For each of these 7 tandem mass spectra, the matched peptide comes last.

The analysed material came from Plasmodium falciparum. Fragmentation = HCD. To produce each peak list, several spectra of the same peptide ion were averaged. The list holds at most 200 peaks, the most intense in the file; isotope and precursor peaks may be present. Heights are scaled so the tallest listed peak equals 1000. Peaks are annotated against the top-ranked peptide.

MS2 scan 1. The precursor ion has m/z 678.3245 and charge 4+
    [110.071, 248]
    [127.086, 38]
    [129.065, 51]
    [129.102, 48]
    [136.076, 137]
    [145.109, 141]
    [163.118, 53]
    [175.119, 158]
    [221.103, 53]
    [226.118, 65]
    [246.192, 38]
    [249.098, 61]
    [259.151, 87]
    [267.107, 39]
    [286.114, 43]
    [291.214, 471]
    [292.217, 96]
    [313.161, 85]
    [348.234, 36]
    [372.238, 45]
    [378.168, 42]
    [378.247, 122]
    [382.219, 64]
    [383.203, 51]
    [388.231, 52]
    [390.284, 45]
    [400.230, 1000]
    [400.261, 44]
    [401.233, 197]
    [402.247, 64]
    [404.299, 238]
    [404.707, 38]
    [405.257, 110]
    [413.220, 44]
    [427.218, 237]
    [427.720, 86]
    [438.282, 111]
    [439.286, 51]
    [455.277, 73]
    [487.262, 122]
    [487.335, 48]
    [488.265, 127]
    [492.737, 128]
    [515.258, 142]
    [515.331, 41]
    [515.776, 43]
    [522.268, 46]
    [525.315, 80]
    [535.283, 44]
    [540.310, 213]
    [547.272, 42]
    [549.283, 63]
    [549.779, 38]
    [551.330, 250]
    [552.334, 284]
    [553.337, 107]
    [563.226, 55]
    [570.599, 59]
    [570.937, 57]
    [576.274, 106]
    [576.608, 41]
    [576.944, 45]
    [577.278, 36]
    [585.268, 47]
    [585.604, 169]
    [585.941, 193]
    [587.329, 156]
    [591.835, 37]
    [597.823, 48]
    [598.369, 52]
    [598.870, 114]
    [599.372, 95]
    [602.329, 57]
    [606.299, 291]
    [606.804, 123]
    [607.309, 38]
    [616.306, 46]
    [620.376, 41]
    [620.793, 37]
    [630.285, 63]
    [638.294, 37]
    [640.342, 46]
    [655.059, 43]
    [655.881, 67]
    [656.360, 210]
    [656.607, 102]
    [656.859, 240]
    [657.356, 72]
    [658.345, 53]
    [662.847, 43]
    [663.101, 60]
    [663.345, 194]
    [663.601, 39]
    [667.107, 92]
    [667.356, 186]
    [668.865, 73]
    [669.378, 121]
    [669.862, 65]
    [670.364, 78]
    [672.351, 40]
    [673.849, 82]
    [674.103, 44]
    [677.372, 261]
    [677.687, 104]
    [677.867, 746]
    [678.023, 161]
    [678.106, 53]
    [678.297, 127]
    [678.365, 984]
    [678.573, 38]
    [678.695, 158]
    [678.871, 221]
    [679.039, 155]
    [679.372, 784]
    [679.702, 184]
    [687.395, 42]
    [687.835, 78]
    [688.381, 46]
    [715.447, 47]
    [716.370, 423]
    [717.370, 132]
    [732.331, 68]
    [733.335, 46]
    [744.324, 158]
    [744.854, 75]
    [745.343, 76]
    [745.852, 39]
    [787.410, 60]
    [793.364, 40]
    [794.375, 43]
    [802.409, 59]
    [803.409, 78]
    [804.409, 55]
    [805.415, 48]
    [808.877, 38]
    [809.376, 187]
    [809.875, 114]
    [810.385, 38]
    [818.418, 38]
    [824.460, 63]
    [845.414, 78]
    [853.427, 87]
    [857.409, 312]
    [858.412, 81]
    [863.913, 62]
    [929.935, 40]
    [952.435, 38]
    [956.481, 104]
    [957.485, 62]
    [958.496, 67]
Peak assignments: 175.119: y1; 400.230: y3; 515.258: y4; 630.285: y5; 744.324: y6; 857.409: y7; 956.481: y8; 547.272: y9^2+; 863.913: y14^2+; 576.274: y14^3+; 259.151: b1; 372.238: b2; 587.329: b4; 716.370: b5; 853.427: b6; 427.218: b6^2+; 492.737: b7^2+; 549.283: b8^2+; 606.299: b9^2+; 687.835: b10^2+; 744.854: b11^2+; 809.376: b12^2+; 585.604: b13^3+; 382.219: y3-18; 383.203: y3-17; 455.277: b3-18; 688.381: a5; 226.118: internal-PQ; 249.098: internal-EH-18; 267.107: internal-EH; 110.071: H immonium; 136.076: Y immonium; 145.109: tag ion; 401.233: y3 isotope; 427.720: b6^2+ isotope; 549.779: b8^2+ isotope; 576.608: y14^3+ isotope; 576.944: y14^3+ 2nd isotope; 577.278: y14^3+ 3rd isotope; 585.941: b13^3+ isotope; 606.804: b9^2+ isotope; 607.309: b9^2+ 2nd isotope; 717.370: b5 isotope; 745.343: b11^2+ isotope; 745.852: b11^2+ 2nd isotope; 809.875: b12^2+ isotope; 810.385: b12^2+ 2nd isotope; 858.412: y7 isotope; 957.485: y8 isotope; 958.496: y8 2nd isotope
Possible identities:
* (itraq4)-NITNEHMINYNEHVINDDPQR, probability 99%
Intensity explained: 37%

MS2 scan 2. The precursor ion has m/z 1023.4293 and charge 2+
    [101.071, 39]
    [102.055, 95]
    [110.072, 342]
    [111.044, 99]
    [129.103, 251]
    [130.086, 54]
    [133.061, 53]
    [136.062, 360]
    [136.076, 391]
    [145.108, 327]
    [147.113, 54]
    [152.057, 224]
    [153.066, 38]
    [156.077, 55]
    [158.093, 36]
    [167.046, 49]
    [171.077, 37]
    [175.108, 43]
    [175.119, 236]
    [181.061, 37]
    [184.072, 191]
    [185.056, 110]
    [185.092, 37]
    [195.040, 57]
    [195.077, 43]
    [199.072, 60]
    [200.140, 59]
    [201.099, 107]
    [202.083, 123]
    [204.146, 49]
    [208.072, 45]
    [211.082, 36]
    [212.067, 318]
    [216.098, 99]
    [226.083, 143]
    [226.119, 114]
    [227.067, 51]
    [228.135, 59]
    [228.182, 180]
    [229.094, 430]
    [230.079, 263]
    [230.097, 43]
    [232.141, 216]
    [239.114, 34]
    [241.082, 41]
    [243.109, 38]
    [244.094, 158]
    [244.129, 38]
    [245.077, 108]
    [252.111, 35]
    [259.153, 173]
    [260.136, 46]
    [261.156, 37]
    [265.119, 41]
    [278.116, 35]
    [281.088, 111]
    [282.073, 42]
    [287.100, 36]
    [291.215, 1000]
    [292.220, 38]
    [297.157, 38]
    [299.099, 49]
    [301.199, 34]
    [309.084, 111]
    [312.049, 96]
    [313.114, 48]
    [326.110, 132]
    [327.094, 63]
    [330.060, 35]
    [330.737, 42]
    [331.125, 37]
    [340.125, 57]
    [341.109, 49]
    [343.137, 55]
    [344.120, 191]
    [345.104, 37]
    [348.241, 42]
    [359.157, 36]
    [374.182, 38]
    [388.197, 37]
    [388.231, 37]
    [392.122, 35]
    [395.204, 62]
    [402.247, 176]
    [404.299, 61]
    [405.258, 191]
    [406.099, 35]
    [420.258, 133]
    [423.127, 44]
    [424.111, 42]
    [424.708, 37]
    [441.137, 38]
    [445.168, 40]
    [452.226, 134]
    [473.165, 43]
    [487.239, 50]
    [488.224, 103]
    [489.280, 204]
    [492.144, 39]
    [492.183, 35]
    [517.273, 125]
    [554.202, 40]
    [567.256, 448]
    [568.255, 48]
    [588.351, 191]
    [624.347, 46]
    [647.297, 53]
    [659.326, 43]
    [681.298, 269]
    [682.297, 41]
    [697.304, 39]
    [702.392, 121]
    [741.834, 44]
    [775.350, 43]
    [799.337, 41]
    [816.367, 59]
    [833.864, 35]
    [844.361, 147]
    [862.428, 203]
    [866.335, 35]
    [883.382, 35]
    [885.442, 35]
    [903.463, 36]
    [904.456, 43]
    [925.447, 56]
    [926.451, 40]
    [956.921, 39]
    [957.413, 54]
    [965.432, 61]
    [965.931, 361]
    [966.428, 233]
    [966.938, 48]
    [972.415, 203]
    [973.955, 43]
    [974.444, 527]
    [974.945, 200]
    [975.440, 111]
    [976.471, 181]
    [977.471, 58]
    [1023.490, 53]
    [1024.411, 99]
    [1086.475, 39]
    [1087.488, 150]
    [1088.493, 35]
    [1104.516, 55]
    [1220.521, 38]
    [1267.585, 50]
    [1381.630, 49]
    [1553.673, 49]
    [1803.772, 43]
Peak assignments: 291.215: y1; 420.258: y2; 232.141: b1; 395.204: b2; 452.226: b3; 567.256: b4; 681.298: b5; 844.361: b6; 972.415: b7; 1086.475: b8; 402.247: y2-18; 489.280: y3-98; 588.351: y4-98; 702.392: y5-98; 862.428: y6-98; 976.471: y7-98; 1104.516: y8-98; 1267.585: y9-98; 1381.630: y10-98; 1553.673: y12-98; 204.146: a1; 816.367: a6; 974.444: p-98^2+; 287.100: internal-GDN; 101.071: Q immonium; 102.055: E immonium; 136.076: Y immonium; 145.108: tag ion; 292.220: y1 isotope; 568.255: b4 isotope; 682.297: b5 isotope; 974.945: p-98^2+ isotope; 975.440: p-98^2+ 2nd isotope; 977.471: y7-98 isotope
Possible identities:
* (itraq4)-SYGDNYQNC(cam)NVS(ph)EK(itraq4), probability 99%
Intensity explained: 38%

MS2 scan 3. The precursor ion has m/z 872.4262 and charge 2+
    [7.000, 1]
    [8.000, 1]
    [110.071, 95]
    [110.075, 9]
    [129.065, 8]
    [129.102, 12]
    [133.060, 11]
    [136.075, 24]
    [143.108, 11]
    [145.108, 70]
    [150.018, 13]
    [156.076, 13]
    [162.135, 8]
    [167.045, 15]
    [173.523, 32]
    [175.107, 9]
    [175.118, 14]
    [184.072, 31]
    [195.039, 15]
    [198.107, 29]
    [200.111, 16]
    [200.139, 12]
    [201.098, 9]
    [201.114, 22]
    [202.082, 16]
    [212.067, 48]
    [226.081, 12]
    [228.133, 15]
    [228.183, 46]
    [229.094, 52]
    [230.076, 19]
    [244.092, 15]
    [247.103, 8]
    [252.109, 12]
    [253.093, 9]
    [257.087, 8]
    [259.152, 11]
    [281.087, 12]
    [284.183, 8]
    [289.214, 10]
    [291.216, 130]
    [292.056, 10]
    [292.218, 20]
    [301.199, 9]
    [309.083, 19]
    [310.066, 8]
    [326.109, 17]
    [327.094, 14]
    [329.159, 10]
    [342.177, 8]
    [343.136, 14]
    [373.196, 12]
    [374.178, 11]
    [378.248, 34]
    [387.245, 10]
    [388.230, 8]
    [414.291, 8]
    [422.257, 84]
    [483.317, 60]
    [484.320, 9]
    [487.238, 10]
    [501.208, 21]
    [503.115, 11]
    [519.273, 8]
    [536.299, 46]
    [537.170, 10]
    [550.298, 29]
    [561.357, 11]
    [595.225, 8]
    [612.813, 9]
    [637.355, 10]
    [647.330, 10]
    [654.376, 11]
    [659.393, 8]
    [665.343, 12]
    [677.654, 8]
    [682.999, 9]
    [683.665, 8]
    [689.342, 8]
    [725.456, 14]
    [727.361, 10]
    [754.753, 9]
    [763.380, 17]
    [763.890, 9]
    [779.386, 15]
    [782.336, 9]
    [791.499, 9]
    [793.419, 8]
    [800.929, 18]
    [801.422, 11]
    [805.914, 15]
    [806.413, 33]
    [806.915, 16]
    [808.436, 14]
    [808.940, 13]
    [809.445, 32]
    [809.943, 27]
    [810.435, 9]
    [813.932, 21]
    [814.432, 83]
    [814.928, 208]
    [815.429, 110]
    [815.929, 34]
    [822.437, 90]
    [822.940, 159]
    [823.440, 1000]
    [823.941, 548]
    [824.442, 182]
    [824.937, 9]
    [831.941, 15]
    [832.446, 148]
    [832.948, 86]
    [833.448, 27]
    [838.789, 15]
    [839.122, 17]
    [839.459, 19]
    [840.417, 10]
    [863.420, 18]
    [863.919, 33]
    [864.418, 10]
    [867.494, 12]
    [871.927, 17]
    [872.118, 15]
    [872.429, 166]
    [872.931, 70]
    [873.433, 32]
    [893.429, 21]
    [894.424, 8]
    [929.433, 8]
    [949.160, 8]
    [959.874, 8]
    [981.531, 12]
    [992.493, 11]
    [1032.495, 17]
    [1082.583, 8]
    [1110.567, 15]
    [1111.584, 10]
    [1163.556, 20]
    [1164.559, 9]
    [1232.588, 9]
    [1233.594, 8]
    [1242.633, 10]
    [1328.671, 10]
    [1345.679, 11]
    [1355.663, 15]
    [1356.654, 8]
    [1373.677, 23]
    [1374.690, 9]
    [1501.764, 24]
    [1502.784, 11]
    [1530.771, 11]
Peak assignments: 291.216: y1; 422.257: y2; 536.299: y3; 665.343: y4; 779.386: y5; 893.429: y6; 992.493: y7; 1163.556: y9; 414.291: b2; 519.273: y3-17; 647.330: y4-18; 1232.588: y10-98; 1345.679: y11-98; 483.317: b3-98; 654.376: b5-98; 867.494: b7-98; 981.531: b8-98; 612.813: b10-98^2+; 1355.663: b11-98; 823.440: p-98^2+; 863.420: p-18^2+; 863.919: p-17^2+; 872.429: p^2+; 201.098: internal-NN-28; 226.081: internal-NE-18; 229.094: internal-NN; 244.092: internal-NE; 253.093: internal-LS(ph)-28; 281.087: internal-LS(ph); 145.108: tag ion; 292.218: y1 isotope; 484.320: b3-98 isotope; 823.941: p-98^2+ isotope; 824.442: p-98^2+ 2nd isotope; 824.937: p-98^2+ 3rd isotope; 864.418: p-17^2+ isotope; 872.931: p^2+ isotope; 873.433: p^2+ 2nd isotope; 894.424: y6 isotope; 1164.559: y9 isotope; 1233.594: y10-98 isotope; 1356.654: b11-98 isotope
Possible identities:
* (itraq4)-RLS(ph)GNVNNENMK(itraq4), probability 99%
Intensity explained: 53%

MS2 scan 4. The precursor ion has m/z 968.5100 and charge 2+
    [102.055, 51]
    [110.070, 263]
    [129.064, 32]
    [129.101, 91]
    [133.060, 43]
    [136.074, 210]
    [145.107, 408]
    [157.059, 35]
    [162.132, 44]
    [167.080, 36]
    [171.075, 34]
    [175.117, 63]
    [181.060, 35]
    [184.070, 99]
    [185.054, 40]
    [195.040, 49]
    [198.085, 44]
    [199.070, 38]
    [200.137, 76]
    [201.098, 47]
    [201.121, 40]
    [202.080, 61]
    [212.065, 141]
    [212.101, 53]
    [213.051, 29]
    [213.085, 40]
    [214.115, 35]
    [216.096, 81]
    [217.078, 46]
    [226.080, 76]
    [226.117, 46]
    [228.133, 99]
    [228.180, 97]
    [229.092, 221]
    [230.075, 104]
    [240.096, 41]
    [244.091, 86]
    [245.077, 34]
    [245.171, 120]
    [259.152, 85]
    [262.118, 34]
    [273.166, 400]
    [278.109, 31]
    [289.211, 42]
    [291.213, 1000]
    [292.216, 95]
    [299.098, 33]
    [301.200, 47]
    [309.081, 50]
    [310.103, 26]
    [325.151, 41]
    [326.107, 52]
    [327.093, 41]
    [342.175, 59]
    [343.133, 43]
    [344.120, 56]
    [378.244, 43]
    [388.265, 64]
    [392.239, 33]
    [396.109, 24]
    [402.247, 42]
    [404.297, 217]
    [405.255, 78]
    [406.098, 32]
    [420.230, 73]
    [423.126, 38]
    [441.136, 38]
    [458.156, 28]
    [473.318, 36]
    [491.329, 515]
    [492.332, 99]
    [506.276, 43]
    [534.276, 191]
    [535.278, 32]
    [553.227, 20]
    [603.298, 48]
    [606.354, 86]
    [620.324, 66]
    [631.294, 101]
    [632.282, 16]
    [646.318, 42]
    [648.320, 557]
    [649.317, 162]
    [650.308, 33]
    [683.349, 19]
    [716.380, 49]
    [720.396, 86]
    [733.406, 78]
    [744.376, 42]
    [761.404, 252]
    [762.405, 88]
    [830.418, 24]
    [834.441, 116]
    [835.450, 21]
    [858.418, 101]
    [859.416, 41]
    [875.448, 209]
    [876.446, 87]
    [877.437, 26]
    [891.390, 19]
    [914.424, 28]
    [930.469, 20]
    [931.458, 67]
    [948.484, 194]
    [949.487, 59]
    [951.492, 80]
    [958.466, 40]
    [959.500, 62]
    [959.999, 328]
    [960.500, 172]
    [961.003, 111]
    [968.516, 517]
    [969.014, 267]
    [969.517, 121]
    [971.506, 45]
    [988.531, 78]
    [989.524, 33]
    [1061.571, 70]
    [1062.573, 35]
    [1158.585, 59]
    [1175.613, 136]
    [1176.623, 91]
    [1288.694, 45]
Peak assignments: 291.213: y1; 404.297: y2; 491.329: y3; 606.354: y4; 720.396: y5; 834.441: y6; 948.484: y7; 1061.571: y8; 1175.613: y9; 1288.694: y10; 273.166: b1; 420.230: b2; 534.276: b3; 648.320: b4; 761.404: b5; 875.448: b6; 988.531: b7; 473.318: y3-18; 930.469: y7-18; 931.458: y7-17; 1158.585: y9-17; 631.294: b4-17; 744.376: b5-17; 858.418: b6-17; 971.506: b7-17; 245.171: a1; 392.239: a2; 506.276: a3; 620.324: a4; 733.406: a5; 959.500: p-18^2+; 959.999: p-17^2+; 968.516: p^2+; 200.137: internal-NI-28; 201.098: internal-NN-28; 201.121: internal-SI; 202.080: internal-ND-28; 228.133: internal-NI; 229.092: internal-NN; 230.075: internal-ND; 262.118: internal-FN; 342.175: internal-NNI; 343.133: internal-NNN; 344.120: internal-NND; 458.156: internal-NNND; 145.107: tag ion; 292.216: y1 isotope; 492.332: y3 isotope; 535.278: b3 isotope; 649.317: b4 isotope; 762.405: b5 isotope; 835.450: y6 isotope; 859.416: b6-17 isotope; 876.446: b6 isotope; 877.437: b6 2nd isotope; 949.487: y7 isotope; 960.500: p-17^2+ isotope; 961.003: p-17^2+ 2nd isotope; 969.014: p^2+ isotope; 969.517: p^2+ 2nd isotope; 989.524: b7 isotope; 1062.573: y8 isotope; 1176.623: y9 isotope
Possible identities:
* (itraq4)-QFNNININNNDSIK(itraq4), probability 99%
Intensity explained: 73%

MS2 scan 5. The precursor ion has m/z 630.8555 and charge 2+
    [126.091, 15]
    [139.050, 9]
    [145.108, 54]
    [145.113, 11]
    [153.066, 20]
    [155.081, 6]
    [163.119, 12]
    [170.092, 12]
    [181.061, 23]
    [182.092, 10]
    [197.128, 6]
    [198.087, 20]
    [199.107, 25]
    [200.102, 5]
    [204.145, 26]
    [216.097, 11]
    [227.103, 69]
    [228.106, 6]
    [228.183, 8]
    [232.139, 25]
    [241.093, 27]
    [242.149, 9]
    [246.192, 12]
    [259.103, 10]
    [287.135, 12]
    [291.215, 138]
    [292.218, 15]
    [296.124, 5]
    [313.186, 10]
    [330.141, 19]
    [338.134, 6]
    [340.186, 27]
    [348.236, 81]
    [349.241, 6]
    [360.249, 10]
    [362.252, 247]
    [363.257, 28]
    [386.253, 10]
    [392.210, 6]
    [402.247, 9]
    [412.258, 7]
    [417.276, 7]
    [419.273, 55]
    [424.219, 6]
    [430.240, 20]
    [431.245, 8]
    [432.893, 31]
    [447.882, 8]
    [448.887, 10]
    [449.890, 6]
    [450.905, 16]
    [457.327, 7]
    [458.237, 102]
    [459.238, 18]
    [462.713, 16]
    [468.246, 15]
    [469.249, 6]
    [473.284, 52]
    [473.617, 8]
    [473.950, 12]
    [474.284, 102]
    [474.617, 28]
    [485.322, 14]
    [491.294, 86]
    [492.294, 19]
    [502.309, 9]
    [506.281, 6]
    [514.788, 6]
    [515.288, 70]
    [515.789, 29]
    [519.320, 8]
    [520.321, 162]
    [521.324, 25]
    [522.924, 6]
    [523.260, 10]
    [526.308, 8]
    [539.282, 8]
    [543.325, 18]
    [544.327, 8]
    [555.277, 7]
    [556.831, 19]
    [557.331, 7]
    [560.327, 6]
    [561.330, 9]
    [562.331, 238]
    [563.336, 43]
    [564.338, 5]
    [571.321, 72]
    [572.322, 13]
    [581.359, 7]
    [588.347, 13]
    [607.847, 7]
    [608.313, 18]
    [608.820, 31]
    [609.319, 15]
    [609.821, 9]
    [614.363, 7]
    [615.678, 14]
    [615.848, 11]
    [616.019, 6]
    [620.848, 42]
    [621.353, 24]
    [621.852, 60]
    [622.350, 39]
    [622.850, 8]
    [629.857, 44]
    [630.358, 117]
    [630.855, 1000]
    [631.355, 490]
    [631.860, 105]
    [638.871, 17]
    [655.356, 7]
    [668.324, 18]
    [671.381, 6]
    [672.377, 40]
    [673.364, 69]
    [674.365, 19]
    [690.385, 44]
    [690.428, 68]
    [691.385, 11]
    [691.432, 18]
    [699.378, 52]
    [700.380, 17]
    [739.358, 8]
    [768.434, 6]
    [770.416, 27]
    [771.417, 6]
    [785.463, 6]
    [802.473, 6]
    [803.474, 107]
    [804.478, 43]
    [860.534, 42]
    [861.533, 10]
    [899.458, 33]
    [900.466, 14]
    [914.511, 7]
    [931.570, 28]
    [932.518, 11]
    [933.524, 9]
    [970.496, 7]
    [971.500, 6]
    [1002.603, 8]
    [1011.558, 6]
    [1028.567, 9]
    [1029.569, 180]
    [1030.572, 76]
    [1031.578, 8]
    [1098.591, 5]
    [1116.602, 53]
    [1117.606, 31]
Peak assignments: 291.215: y1; 362.252: y2; 491.294: y3; 562.331: y4; 690.385: y5; 803.474: y6; 932.518: y7; 1029.569: y8; 515.288: y8^2+; 232.139: b1; 458.237: b3; 571.321: b4; 699.378: b5; 770.416: b6; 899.458: b7; 970.496: b8; 473.284: y3-18; 544.327: y4-18; 672.377: y5-18; 673.364: y5-17; 785.463: y6-18; 914.511: y7-18; 1011.558: y8-18; 506.281: y8-18^2+; 204.145: a1; 430.240: a3; 543.325: a4; 671.381: a5; 621.852: p-18^2+; 630.855: p^2+; 199.107: internal-PE-28; 200.102: internal-QA; 227.103: internal-PE; 242.149: internal-LQ; 313.186: internal-LQA; 340.186: internal-PEL; 468.246: internal-PELQ; 539.282: internal-PELQA; 668.324: internal-PELQAE; 145.108: tag ion; 228.106: internal-PE isotope; 292.218: y1 isotope; 363.257: y2 isotope; 431.245: a3 isotope; 459.238: b3 isotope; 469.249: internal-PELQ isotope; 492.294: y3 isotope; 515.789: y8^2+ isotope; 563.336: y4 isotope; 564.338: y4 2nd isotope; 572.322: b4 isotope; 622.350: p-18^2+ isotope; 622.850: p-18^2+ 2nd isotope; 631.355: p^2+ isotope; 631.860: p^2+ 2nd isotope; 674.365: y5-17 isotope; 691.385: y5 isotope; 700.380: b5 isotope; 771.417: b6 isotope; 804.478: y6 isotope; 900.466: b7 isotope; 933.524: y7 isotope; 971.500: b8 isotope; 1030.572: y8 isotope; 1031.578: y8 2nd isotope
Possible identities:
* (itraq4)-SPELQAEAK(itraq4), probability 99%
Intensity explained: 71%

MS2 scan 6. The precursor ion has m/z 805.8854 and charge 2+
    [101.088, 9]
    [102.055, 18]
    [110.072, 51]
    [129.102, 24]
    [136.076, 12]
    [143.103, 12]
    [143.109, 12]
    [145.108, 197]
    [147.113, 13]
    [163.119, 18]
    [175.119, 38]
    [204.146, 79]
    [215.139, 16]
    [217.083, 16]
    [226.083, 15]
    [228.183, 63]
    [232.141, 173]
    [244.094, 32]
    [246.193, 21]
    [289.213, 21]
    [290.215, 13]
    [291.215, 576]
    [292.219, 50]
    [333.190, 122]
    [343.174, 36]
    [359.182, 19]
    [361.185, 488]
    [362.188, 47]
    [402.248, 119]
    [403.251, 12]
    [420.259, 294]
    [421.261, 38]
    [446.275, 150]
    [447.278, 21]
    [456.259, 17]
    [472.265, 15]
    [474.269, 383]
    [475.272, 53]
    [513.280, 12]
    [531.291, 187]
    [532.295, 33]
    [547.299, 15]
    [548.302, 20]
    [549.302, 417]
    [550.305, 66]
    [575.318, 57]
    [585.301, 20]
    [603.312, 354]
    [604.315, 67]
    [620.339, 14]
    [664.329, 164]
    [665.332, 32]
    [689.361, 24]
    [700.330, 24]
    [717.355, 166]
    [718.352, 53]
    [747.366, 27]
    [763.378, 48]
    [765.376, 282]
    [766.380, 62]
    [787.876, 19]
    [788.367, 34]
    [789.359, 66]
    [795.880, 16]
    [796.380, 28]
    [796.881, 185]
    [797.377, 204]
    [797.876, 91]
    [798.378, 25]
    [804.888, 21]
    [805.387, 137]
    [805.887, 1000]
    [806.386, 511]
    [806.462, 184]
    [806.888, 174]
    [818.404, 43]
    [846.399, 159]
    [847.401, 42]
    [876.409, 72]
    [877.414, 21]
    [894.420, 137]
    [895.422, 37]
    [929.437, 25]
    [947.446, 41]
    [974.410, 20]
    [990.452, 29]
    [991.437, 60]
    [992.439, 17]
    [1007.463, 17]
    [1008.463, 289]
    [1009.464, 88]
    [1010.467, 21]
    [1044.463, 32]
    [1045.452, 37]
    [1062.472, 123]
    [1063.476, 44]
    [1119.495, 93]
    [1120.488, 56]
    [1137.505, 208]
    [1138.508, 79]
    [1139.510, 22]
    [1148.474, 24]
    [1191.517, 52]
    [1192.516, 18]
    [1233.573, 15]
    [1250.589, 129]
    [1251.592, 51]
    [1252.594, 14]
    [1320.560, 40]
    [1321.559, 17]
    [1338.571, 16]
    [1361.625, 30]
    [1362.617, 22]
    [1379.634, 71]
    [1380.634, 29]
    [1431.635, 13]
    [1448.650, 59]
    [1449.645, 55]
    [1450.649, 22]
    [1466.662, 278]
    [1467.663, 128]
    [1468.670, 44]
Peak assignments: 291.215: y1; 420.259: y2; 549.302: y3; 664.329: y4; 765.376: y5; 894.420: y6; 1008.463: y7; 1137.505: y8; 1250.589: y9; 1379.634: y10; 232.141: b1; 361.185: b2; 474.269: b3; 603.312: b4; 717.355: b5; 846.399: b6; 947.446: b7; 1062.472: b8; 1191.517: b9; 1320.560: b10; 402.248: y2-18; 531.291: y3-18; 747.366: y5-18; 876.409: y6-18; 990.452: y7-18; 991.437: y7-17; 1119.495: y8-18; 1233.573: y9-17; 1361.625: y10-18; 343.174: b2-18; 456.259: b3-18; 585.301: b4-18; 700.330: b5-17; 929.437: b7-18; 1044.463: b8-18; 1045.452: b8-17; 204.146: a1; 333.190: a2; 446.275: a3; 575.318: a4; 689.361: a5; 818.404: a6; 796.881: p-18^2+; 797.377: p-17^2+; 805.887: p^2+; 217.083: internal-TD; 226.083: internal-EN-18; 244.094: internal-EN; 102.055: E immonium; 145.108: tag ion; 292.219: y1 isotope; 362.188: b2 isotope; 403.251: y2-18 isotope; 421.261: y2 isotope; 447.278: a3 isotope; 475.272: b3 isotope; 532.295: y3-18 isotope; 550.305: y3 isotope; 604.315: b4 isotope; 665.332: y4 isotope; 718.352: b5 isotope; 766.380: y5 isotope; 797.876: p-17^2+ isotope; 798.378: p-17^2+ 2nd isotope; 806.386: p^2+ isotope; 806.888: p^2+ 2nd isotope; 847.401: b6 isotope; 877.414: y6-18 isotope; 895.422: y6 isotope; 992.439: y7-17 isotope; 1009.464: y7 isotope; 1010.467: y7 2nd isotope; 1063.476: b8 isotope; 1120.488: y8-18 isotope; 1138.508: y8 isotope; 1139.510: y8 2nd isotope; 1192.516: b9 isotope; 1251.592: y9 isotope; 1252.594: y9 2nd isotope; 1321.559: b10 isotope; 1362.617: y10-18 isotope; 1380.634: y10 isotope
Possible identities:
* (itraq4)-SELENETDEEK(itraq4), probability 99%
Intensity explained: 85%

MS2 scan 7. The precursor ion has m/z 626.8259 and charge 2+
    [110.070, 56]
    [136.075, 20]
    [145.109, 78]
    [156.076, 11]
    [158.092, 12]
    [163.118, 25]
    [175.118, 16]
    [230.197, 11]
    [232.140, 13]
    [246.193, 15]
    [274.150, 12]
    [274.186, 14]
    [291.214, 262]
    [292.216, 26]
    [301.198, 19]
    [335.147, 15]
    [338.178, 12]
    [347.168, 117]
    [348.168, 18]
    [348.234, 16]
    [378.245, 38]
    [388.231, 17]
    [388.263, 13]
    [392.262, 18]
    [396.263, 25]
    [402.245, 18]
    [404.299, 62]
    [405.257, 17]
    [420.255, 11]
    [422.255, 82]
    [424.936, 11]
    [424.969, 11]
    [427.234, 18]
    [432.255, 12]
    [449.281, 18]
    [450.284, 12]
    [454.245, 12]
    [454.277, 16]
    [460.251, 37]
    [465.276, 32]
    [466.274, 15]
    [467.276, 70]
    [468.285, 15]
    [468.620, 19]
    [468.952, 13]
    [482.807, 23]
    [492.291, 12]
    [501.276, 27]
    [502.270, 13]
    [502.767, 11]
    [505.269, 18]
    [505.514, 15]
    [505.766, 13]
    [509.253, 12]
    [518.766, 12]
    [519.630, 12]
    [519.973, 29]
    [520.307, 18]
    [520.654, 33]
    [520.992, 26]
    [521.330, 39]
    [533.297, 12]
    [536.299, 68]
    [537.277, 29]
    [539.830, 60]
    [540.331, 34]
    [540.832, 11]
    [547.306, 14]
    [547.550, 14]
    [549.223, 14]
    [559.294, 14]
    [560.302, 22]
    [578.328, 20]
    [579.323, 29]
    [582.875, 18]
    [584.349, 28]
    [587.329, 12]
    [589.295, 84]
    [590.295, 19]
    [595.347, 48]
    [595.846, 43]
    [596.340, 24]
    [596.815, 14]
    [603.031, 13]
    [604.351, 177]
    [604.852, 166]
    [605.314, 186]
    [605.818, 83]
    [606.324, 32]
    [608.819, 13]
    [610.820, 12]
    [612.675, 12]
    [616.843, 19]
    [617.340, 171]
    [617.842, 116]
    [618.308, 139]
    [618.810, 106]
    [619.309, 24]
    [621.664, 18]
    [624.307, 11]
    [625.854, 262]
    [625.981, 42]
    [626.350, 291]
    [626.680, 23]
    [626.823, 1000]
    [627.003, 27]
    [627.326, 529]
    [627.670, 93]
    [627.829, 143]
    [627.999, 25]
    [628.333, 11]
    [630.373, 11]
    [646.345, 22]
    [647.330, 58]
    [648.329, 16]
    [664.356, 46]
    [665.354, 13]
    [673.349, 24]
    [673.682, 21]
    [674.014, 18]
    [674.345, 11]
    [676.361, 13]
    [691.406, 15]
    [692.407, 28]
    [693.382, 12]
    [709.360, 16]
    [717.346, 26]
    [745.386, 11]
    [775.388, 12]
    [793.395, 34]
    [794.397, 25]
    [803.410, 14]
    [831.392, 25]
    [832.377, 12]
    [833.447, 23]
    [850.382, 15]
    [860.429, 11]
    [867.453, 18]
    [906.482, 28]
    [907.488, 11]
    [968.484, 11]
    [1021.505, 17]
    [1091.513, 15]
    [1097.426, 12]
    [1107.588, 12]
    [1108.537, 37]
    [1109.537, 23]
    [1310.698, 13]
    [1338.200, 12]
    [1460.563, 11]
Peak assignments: 291.214: y1; 422.255: y2; 536.299: y3; 664.356: y4; 793.395: y5; 906.482: y6; 1021.505: y7; 232.140: b1; 347.168: b2; 460.251: b3; 589.295: b4; 717.346: b5; 831.392: b6; 274.186: y1-17; 646.345: y4-18; 647.330: y4-17; 775.388: y5-18; 432.255: a3; 803.410: a6; 618.308: p-17^2+; 626.823: p^2+; 145.109: tag ion; 292.216: y1 isotope; 348.168: b2 isotope; 590.295: b4 isotope; 618.810: p-17^2+ isotope; 619.309: p-17^2+ 2nd isotope; 627.326: p^2+ isotope; 627.829: p^2+ 2nd isotope; 628.333: p^2+ 3rd isotope; 648.329: y4-17 isotope; 665.354: y4 isotope; 794.397: y5 isotope; 907.488: y6 isotope
Possible identities:
* (itraq4)-SDLEQNMK(itraq4), probability 99%
Intensity explained: 46%